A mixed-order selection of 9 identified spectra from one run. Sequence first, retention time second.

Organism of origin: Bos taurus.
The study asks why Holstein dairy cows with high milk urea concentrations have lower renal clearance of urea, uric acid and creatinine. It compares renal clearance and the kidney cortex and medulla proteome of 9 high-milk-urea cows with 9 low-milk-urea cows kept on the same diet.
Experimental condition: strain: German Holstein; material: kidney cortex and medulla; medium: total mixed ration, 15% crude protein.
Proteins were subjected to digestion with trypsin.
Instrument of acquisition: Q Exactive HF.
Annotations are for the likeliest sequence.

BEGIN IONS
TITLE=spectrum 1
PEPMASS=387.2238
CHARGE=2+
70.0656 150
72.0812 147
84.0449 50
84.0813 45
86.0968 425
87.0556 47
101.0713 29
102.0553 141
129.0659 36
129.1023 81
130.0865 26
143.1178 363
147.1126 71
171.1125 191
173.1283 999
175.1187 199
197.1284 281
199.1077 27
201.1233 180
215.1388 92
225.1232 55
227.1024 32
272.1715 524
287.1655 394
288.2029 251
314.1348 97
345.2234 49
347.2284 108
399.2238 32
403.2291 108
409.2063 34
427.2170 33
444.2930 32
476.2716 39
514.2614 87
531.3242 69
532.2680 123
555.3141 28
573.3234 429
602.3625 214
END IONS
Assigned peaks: 173.1283 a2 | 573.3234 y5 | 86.0968 imm(L/I) | 287.1655 y5^2 | 201.1233 b2 | 70.0656 imm(P) | 102.0553 imm(E) | 347.2284 y3 | 314.1348 internal-PES | 129.1023 y1-H2O | 147.1126 y1 | 84.0449 imm(E-H2O) | 84.0813 imm(K-NH3) | 476.2716 y4 | 409.2063 b4-H2O | 427.2170 b4 | 227.1024 internal-PE | 399.2238 a4 | 555.3141 y5-H2O | 199.1077 internal-PE-CO | 130.0865 y1-NH3
Assignment: SLPESLK [0.85]
Elution time: 30.3 minutes

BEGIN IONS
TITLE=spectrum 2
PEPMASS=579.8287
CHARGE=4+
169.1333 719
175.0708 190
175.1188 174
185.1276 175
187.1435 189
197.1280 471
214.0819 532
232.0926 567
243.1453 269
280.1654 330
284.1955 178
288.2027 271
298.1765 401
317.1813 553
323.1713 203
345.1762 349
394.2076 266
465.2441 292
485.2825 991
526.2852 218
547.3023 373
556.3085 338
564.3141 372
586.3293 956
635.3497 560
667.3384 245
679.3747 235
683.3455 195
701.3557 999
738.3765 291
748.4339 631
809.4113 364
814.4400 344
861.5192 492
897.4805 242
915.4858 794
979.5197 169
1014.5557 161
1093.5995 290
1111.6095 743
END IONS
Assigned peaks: 701.3557 y6 | 485.2825 y4 | 586.3293 y5 | 915.4858 y8 | 1111.6095 y10 | 169.1333 internal-PV-CO | 232.0926 b3 | 317.1813 a4 | 214.0819 b3-H2O | 197.1280 internal-PV | 298.1765 internal-PVT | 547.3023 y10-H2O^2 | 809.4113 b10 | 345.1762 b4 | 814.4400 y7 | 556.3085 y10^2 | 280.1654 internal-PVT-H2O | 465.2441 internal-PPGAAA | 738.3765 b9 | 1093.5995 y10-H2O | 243.1453 y4^2 | 394.2076 internal-PPGAA | 667.3384 b8 | 897.4805 y8-H2O | 526.2852 internal-PVTLD | 323.1713 internal-PPGA | 683.3455 y6-H2O | 175.0708 b2 | 284.1955 internal-VAL | 185.1276 internal-AL | 175.1188 y1 | 979.5197 b12 | 1014.5557 y9
Assignment: SSGLPPGAAAVALLPVTLDTPVNR [0.99]
Elution time: 81.3 minutes

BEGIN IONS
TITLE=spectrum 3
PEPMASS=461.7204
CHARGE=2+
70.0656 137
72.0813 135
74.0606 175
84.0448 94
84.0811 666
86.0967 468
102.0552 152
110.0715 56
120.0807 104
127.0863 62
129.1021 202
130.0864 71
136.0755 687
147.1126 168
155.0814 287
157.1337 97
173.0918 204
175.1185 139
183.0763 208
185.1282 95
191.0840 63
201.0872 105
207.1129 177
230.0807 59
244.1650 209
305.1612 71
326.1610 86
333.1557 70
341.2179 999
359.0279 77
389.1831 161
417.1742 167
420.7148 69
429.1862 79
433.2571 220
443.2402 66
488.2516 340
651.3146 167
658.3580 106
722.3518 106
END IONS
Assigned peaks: 341.2179 y3 | 136.0755 imm(Y) | 84.0811 imm(K-NH3) | 488.2516 y4 | 244.1650 y2 | 183.0763 b2-H2O | 173.0918 a2 | 129.1021 y1-H2O | 147.1126 y1 | 417.1742 b4-H2O | 651.3146 y5 | 102.0552 a1 | 70.0656 imm(P) | 658.3580 y6-CH4SO | 722.3518 y6 | 201.0872 b2 | 84.0448 imm(E-H2O) | 326.1610 y5^2 | 130.0864 y1-NH3
Assignment: EAAYM(ox)PPK [0.99]
Elution time: 17.0 minutes

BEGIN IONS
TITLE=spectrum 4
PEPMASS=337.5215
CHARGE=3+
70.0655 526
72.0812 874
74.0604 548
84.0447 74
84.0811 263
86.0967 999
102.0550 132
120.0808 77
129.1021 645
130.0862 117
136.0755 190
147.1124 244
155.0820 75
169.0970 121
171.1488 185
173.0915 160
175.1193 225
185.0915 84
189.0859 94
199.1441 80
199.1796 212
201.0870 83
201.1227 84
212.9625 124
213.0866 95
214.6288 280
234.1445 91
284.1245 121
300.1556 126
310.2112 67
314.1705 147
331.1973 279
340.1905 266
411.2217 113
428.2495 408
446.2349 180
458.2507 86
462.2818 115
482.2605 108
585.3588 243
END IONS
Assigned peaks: 72.0812 imm(V) | 129.1021 y1-H2O | 74.0604 y1^2 | 70.0655 imm(P) | 428.2495 y4 | 214.6288 y4^2 | 331.1973 y3 | 340.1905 y7-H2O^2 | 84.0811 imm(K-NH3) | 147.1124 y1 | 171.1488 a2 | 173.0915 internal-AT | 314.1705 b3 | 284.1245 internal-DPA | 169.0970 internal-PA | 130.0862 y1-NH3 | 411.2217 b4 | 482.2605 b5 | 213.0866 internal-DP | 234.1445 y2 | 185.0915 internal-PS | 199.1441 b2 | 155.0820 internal-AT-H2O
Assignment: VVDPATPPSK [0.99]
Elution time: 21.0 minutes

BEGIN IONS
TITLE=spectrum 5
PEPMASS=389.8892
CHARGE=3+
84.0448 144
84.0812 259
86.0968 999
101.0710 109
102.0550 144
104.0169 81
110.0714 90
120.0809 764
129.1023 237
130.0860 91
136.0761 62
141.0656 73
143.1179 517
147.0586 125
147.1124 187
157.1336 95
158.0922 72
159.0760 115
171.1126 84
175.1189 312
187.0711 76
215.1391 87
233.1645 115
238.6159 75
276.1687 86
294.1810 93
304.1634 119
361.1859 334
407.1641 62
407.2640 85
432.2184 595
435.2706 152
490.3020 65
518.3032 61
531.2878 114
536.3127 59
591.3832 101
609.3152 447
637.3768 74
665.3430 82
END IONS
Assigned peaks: 86.0968 imm(L/I) | 120.0809 imm(F) | 432.2184 y4 | 143.1179 internal-VA-CO | 361.1859 y3 | 175.1189 y1 | 84.0812 imm(K-NH3) | 84.0448 imm(E-H2O) | 102.0550 imm(E) | 304.1634 y2 | 159.0760 internal-GE-CO | 531.2878 y5 | 215.1391 internal-TL | 276.1687 b2 | 171.1126 internal-VA | 187.0711 internal-GE | 637.3768 b5 | 158.0922 y1-NH3 | 490.3020 b4
Assignment: FKTLFVAGER [0.99]
Elution time: 44.5 minutes

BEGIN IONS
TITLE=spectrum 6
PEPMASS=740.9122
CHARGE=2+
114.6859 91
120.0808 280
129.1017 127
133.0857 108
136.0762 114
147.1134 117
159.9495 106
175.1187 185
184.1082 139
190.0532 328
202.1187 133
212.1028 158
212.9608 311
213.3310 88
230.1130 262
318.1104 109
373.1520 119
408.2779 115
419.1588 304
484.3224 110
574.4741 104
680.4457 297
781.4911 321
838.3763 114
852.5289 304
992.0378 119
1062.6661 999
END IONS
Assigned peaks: 1062.6661 y10 | 190.0532 b1 | 781.4911 y7 | 852.5289 y8 | 419.1588 b3 | 680.4457 y6 | 230.1130 internal-QT | 175.1187 y1 | 212.1028 internal-QT-H2O | 202.1187 internal-QT-CO | 484.3224 y4 | 318.1104 b2
Assignment: (ac)-M(ox)QTPLATPVPVLR [0.99]
Elution time: 72.3 minutes

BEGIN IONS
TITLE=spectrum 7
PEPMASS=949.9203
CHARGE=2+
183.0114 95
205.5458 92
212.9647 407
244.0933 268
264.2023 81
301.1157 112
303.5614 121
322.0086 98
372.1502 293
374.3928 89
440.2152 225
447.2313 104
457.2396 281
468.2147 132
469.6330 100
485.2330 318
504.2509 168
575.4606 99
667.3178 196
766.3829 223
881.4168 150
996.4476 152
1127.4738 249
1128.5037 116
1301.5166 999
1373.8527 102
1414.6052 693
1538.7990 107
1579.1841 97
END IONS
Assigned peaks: 1301.5166 y11 | 1414.6052 y12 | 485.2330 b5 | 372.1502 b4 | 457.2396 a5 | 244.0933 b3 | 1127.4738 y10 | 766.3829 y7 | 667.3178 y6 | 504.2509 y5 | 996.4476 y9 | 881.4168 y8 | 468.2147 b5-NH3 | 301.1157 internal-GDQ | 447.2313 y4
Assignment: AGDQIIC(pam)MDDVYGGTNR [0.99]
Elution time: 58.9 minutes

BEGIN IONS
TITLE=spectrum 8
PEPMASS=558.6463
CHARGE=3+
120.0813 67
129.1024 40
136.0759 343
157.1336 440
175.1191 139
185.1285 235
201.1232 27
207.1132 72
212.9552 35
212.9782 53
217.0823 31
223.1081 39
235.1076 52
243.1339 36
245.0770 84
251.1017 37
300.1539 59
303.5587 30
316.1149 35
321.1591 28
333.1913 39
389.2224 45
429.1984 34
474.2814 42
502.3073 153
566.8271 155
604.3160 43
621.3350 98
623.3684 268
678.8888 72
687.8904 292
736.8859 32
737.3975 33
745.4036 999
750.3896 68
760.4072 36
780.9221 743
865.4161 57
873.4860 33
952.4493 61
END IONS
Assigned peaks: 745.4036 y12^2 | 780.9221 y13^2 | 157.1336 a2 | 136.0759 imm(Y) | 687.8904 y11^2 | 623.3684 y10^2 | 185.1285 b2 | 566.8271 y9^2 | 502.3073 y8^2 | 175.1191 y1 | 621.3350 y5 | 245.0770 internal-DE | 678.8888 y11-H2O^2 | 300.1539 b3 | 389.2224 y6^2 | 760.4072 y6-NH3 | 243.1339 internal-EL | 316.1149 internal-ADE | 429.1984 b4 | 873.4860 y7-NH3 | 736.8859 y12-NH3^2 | 217.0823 internal-DE-CO | 321.1591 y2-NH3
Assignment: LADELELIRPSVYR [0.99]
Likely co-fragmented peptide: YSDFEWLR, 2+, precursor 558.26. Ions: 251.1017 b2 | 474.2814 y3 | 750.3896 y5 | 865.4161 y6 | 952.4493 y7
Elution time: 64.1 minutes

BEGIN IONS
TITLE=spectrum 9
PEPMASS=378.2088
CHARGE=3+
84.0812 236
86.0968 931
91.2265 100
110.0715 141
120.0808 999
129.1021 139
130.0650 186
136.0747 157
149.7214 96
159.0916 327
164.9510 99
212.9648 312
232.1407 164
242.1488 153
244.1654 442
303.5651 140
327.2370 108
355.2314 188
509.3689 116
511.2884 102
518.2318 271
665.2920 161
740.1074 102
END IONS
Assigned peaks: 120.0808 imm(F) | 86.0968 imm(L/I) | 518.2318 y5 | 355.2314 b4 | 232.1407 y2 | 665.2920 y6 | 242.1488 b3 | 327.2370 a4
Assignment: AGLILFGNDGR [0.99]
Elution time: 66.8 minutes